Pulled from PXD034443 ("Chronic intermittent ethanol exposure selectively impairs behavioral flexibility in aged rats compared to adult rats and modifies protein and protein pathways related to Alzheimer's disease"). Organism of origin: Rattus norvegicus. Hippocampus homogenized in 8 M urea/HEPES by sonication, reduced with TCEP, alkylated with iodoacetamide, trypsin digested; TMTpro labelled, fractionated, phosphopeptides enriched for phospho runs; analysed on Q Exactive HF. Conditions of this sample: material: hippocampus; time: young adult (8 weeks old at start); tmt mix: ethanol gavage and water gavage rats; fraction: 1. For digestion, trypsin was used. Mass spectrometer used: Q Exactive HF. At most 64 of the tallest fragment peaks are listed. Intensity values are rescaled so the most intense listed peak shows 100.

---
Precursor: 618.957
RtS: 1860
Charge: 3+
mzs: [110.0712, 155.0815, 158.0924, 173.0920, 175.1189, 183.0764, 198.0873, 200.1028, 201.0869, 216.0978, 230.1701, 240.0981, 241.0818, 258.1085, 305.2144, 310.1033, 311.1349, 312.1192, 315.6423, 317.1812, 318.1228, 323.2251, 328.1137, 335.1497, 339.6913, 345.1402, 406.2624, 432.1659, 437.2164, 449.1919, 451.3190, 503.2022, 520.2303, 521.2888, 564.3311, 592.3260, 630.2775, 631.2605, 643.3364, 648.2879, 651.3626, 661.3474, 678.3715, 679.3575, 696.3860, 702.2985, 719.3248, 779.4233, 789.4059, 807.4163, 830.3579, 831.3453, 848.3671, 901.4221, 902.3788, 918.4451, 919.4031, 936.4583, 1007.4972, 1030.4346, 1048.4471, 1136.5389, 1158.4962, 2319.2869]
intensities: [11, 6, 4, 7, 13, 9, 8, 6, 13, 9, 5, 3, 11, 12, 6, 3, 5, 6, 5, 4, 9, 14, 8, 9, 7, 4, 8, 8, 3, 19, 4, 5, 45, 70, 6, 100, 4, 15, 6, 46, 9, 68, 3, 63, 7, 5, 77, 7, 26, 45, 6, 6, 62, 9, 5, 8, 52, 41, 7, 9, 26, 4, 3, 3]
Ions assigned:
y1: 175.1189
y2: 335.1497
y3: 449.1919
y4: 520.2303
y5: 648.2879
y6: 719.3248
y7: 848.3671
y8: 919.4031
y9: 1048.4471
b1: 406.2624
b2: 521.2888
b3: 592.3260
b4: 679.3575
b5: 807.4163
b6: 936.4583
b7: 1007.4972
b8: 1136.5389
y1-NH3: 158.0924
y2-NH3: 318.1228
y3-NH3: 432.1659
y4-NH3: 503.2022
y5-NH3: 631.2605
y6-NH3: 702.2985
y7-H2O: 830.3579
y7-NH3: 831.3453
y8-NH3: 902.3788
y9-H2O: 1030.4346
y10-H2O: 1158.4962
b4-H2O: 661.3474
b5-H2O: 789.4059
b6-H2O: 918.4451
a3: 564.3311
a4: 651.3626
a5: 779.4233
int. EA-CO: 173.0920
int. EA-H2O: 183.0764
int. SQ-H2O: 198.0873
int. AQ: 200.1028
int. EA: 201.0869
int. SQ: 216.0978
int. QE-H2O: 240.0981
int. QE: 258.1085
int. SQE: 345.1402
intact tag: 305.2144
Likeliest peptide: [+304.2071]-TDASQEAEAQANC[+57.0215]R [secure]
PTMs: a TMTpro tag on the N-terminus and carbamidomethylation on C13; Matched intensity: 89%; Observed mass: 1853.849 Da; Residues the ladder does not order: none